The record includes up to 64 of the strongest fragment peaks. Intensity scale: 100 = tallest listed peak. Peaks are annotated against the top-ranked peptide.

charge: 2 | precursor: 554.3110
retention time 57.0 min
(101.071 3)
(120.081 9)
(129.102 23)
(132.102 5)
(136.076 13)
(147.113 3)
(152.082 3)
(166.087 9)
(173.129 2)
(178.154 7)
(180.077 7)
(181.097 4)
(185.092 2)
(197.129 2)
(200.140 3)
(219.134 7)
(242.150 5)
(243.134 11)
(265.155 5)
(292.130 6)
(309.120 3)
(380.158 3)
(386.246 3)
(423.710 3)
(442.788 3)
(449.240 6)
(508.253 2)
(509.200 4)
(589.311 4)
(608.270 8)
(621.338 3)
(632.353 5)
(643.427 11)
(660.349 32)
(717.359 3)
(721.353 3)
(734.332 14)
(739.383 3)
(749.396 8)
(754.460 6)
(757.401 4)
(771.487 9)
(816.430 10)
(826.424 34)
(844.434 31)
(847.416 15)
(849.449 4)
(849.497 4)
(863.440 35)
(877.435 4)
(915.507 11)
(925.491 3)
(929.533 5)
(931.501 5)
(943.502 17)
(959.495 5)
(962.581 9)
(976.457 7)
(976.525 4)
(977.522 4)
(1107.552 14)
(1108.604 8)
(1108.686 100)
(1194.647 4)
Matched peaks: 132.102 (y1) | 243.134 (b2) | 508.253 (b4) | 621.338 (b5) | 749.396 (b6) | 863.440 (b7) | 976.525 (b8) | 423.710 (b7-NH3²⁺) | 959.495 (b8-NH3) | 101.071 (immonium Q) | 977.522 (b8 iso1)
Sequences that fit:
  LEHQLQNII, probability 90%
Elemental formula: C49H82N14O15
Theoretical neutral mass: 1106.6084 Da
Error: -0.9 ppm
Backbone bonds with an ion: 6 of 8
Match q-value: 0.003
Source protein: ATP-dependent RNA helicase A (DHX9, Q08211)
Protein positions: 282-290
Species: Homo sapiens
Observed mass: 1106.607 Da

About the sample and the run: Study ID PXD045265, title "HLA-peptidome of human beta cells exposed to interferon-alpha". The sample analysed here came from Homo sapiens. Experimental condition: strain: ECN90 beta-cell line; material: pancreatic beta cells; treatment: interferon-alpha; fraction: even HPLC fractions pool. Sample preparation did not include digestion with a protease. Recorded on Q Exactive HF.